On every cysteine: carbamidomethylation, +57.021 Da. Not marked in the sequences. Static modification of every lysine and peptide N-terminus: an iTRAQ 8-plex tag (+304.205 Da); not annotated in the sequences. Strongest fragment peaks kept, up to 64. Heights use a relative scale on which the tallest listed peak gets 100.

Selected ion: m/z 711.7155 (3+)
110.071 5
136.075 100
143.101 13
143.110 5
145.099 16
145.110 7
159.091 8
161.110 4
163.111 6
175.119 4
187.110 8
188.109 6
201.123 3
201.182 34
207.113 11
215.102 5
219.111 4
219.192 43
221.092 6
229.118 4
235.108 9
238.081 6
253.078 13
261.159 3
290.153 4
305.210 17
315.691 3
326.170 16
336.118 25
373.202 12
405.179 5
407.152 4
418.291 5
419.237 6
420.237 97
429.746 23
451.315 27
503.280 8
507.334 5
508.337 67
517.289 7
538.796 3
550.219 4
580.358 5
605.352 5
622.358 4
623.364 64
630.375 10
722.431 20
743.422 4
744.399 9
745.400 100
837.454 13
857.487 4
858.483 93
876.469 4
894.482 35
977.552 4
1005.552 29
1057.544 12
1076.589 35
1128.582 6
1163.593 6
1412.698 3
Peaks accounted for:
451.315,y1
508.337,y2
623.364,y3
722.431,y4
837.454,y5
419.237,y5++
894.482,y6
1057.544,y7
1128.582,y8
420.237,b1
517.289,b2
630.375,b3
745.400,b4
858.483,b5
1005.552,b6
1076.589,b7
605.352,y3-H2O
876.469,y6-H2O
977.552,a6
201.123,int. LD-CO
207.113,int. AY-CO
215.102,int. DV
219.111,int. FA
221.092,int. YG
229.118,int. LD
235.108,int. AY
261.159,int. LF
326.170,int. PLD
336.118,int. YGD
407.152,int. AYGD
136.075,immonium Y
305.210,tag ion
Best candidate: DPLDLFAYGDVDGK
Conf.: confident
Error: -0.2 ppm
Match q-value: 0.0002
Protein's organism: Penaeus vannamei
Residues the ladder does not order: none

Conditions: The sample was taken from Penaeus vannamei. Sample details: material: hepatopancreas; treatment: white spot syndrome virus infection; time: 12 h post infection. Cleaved with trypsin. MS instrument: Q Exactive HF.